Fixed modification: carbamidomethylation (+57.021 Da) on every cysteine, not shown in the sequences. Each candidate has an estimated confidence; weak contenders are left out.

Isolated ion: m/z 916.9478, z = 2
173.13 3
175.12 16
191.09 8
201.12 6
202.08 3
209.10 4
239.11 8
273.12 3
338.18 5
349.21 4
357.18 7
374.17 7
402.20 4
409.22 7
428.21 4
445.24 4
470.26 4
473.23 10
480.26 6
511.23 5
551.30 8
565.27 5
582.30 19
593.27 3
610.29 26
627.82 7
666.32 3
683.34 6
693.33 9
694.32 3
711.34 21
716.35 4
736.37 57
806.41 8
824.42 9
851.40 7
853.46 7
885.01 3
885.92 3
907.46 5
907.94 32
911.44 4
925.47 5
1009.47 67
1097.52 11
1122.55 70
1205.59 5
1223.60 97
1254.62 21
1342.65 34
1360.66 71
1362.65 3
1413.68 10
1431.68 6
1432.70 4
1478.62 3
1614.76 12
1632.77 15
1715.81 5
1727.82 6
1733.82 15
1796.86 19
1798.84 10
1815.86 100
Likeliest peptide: VTSNAHTLTGDGQAAAYR (prob. 0.99)
Mods: none
Chemical formula: C76H121N25O28
Share of listed intensity explained: 76%
Organism: Streptomyces rimosus
Precursor neutral mass: 1831.881 Da
Fragment matches: 1223.60 y12 | 1360.66 y13 | 1122.55 y11 | 1009.47 y10 | 736.37 y7 | 1342.65 y13-H2O | 907.94 parent-H2O²⁺ | 610.29 b6 | 711.34 b7 | 582.30 a6 | 175.12 y1 | 1632.77 y16 | 1733.82 y17 | 1614.76 y16-H2O | 1097.52 b11 | 1413.68 y14-H2O | 473.23 b5 | 824.42 b8 | 693.33 b7-H2O | 806.41 b8-H2O | 551.30 y5 | 239.11 int. HT | 374.17 int. TSNA | 409.22 y3 | 851.40 y8 | 683.34 a7 | 201.12 b2 | 480.26 y4 | 1431.68 y14 | 338.18 y2 | 907.46 b9-H2O | 925.47 b9 | 1205.59 y12-H2O | 1715.81 y17-H2O | 716.35 y14²⁺ | 445.24 a5 | 209.10 int. AH | 402.20 b4 | 273.12 int. SNA | 694.32 b7-NH3 | 202.08 int. SN | 173.13 a2 | 593.27 b6-NH3

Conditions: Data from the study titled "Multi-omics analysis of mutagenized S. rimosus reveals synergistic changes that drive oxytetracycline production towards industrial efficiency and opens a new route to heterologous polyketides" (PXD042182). The material is from Streptomyces rimosus subsp. rimosus. Conditions of this sample: material: cells. Protease for the digest: trypsin. The instrument in this experiment was Q Exactive HF. The software merged each recognised isotope cluster into one peak at charge 1.